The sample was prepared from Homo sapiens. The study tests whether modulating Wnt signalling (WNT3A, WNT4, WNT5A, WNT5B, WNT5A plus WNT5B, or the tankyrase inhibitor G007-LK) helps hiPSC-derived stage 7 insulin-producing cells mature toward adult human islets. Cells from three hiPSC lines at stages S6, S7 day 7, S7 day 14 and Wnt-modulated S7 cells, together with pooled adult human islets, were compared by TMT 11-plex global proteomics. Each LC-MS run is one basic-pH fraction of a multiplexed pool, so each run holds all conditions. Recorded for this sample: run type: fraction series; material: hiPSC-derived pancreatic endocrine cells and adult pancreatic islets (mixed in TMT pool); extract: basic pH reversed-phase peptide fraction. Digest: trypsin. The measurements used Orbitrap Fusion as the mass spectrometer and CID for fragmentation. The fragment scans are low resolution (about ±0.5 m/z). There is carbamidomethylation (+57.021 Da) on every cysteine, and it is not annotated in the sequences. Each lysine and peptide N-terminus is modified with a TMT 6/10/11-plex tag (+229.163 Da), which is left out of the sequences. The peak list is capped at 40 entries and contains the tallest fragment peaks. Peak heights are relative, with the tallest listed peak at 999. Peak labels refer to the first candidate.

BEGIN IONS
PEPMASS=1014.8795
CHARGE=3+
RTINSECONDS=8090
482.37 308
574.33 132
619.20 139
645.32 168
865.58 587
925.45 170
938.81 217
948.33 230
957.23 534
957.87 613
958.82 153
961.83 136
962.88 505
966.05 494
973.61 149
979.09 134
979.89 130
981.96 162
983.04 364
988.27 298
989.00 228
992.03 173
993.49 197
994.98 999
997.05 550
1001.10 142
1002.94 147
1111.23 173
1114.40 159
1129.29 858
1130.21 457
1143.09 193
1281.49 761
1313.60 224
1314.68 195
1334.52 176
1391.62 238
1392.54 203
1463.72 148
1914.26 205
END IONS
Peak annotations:
482.37,y4
619.20,y5
645.32,b4
865.58,y17^2
925.45,b7-H2O
948.33,y19-H2O^2
957.87,y19^2
1129.29,b9
1130.21,b9+i
1281.49,b24^2
1313.60,b11
1314.68,b11+i
1334.52,y12
1391.62,y13
1392.54,y13+i
Best candidate: TVQSPNSSVPSPGLAGPVTMTSVHPPIR, 0.90
Mods: only the fixed ones
Monoisotopic mass: 3041.6171 Da
Share of listed intensity explained: 44%
Bonds covered: 7 of 27
Protein: Transcription intermediary factor 1-alpha (TRIM24, O15164)
Taxon: Homo sapiens